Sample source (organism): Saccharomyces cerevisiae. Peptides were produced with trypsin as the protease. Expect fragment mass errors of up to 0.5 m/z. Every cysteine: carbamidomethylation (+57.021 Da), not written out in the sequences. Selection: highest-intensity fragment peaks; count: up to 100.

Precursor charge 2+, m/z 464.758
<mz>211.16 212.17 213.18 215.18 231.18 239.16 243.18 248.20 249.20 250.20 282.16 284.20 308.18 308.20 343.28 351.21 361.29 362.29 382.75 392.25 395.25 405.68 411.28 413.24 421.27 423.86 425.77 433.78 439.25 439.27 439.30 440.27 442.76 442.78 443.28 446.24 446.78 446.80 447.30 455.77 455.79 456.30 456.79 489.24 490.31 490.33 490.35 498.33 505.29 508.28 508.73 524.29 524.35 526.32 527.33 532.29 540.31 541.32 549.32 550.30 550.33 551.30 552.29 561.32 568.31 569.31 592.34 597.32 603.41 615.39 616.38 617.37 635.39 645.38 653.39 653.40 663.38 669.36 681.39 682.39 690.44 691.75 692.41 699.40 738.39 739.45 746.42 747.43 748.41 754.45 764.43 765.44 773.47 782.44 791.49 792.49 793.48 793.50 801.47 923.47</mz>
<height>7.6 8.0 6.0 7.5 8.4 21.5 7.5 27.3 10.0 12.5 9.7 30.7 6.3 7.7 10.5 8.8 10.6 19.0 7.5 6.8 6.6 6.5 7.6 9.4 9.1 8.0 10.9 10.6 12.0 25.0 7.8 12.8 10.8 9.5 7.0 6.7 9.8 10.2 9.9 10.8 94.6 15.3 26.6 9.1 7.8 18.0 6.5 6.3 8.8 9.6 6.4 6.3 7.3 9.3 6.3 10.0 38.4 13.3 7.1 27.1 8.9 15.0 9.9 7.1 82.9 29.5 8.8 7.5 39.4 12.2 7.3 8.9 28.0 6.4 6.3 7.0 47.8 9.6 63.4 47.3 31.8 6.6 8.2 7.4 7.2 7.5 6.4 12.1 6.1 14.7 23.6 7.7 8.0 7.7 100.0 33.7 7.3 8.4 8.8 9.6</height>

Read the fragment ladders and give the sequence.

The precursor at m/z 464.758, charge 2+, has a neutral mass of 927.501 Da.

y-ion ladder, read starting at the C-terminus, from H2O plus a proton (19.018):
y2 248.20: +229.18 = a gap that could be D + N, or K/Q + T
y3 361.29: +113.09 = L/I
y4 490.33: +129.04 = E
y5 603.41: +113.08 = L/I
y6 690.44: +87.03 = S
y7 791.49: +101.05 = T
The whole peptide (MH+) lies 137.02 above the last y ion, matching H

The b series goes from the N-terminus, and its starting value is a proton (1.007):
b2 239.16: +238.15 = a gap that could be H + T
b4 439.27: +200.11 = a gap that could be A + E, or L/I + S, or T + V
b5 568.31: +129.04 = E
b6 681.39: +113.08 = L/I
b7 782.44: +101.05 = T
Step from the final b ion to the whole peptide (MH+ - H2O): 128.06 = K/Q

So the match is HTSLELTK, and its mass works out to 927.503 Da. These steps cannot tell L from I or K from Q.

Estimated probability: 99%
Peak identities: y7 (791.49) | parent-H2O(2+) (455.79) | b5 (568.31) | b6 (681.39) | b6-H2O (663.38) | y5 (603.41) | y7 M+1 (792.49) | y6 (690.44) | b5 M+1 (569.31) | y2 (248.20) | b5-H2O (550.30) | b4 (439.27) | b7-H2O (764.43) | b2 (239.16) | y4 (490.33) | y3 (361.29) | y3-H2O (343.28) | b4-H2O (421.27) | y2-NH3 (231.18) | y7-H2O (773.47) | b3-H2O (308.20) | b7-H2O M+1 (765.44) | b7 (782.44) | a2 (211.16) | a4 (411.28) | a6 (653.40)